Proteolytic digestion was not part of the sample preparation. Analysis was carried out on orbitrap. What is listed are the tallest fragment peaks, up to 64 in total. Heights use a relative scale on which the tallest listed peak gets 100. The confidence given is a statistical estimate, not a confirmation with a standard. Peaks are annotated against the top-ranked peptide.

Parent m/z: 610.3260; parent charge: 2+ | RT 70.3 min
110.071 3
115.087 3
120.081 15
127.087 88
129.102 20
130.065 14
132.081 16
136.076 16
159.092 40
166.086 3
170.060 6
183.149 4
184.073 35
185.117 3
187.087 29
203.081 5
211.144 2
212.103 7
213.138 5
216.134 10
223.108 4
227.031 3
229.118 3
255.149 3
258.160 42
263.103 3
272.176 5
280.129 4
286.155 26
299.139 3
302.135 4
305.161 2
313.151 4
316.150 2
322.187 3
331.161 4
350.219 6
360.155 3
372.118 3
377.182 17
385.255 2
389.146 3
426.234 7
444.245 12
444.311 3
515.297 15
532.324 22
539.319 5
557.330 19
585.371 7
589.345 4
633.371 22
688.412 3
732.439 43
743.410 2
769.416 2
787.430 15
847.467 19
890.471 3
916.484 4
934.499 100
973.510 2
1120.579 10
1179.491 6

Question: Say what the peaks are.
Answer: 120.081 immonium F; 159.092 immonium W; 166.086 y1+; 183.149 internal-PL-CO; 211.144 internal-PL; 258.160 a2+; 286.155 b2+; 302.135 internal-SDV; 305.161 y2-NH3+; 316.150 internal-DVT; 322.187 y2+; 389.146 internal-WSD; 515.297 y4-NH3+; 532.324 y4+; 633.371 y5+; 732.439 y6+; 847.467 y7+; 916.484 y8-H2O+; 934.499 y8+; 1120.579 y9+

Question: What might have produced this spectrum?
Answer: VWSDVTPLRF
ID confidence: very high, 99%

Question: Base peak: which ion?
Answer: The signal at m/z 934.499 is annotated y8+: the last 8 residues (SDVTPLRF), charge 1+.

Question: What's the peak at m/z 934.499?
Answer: Ion: y8+. m/z: 934.499. Corresponds to the last 8 residues (SDVTPLRF), charge 1+.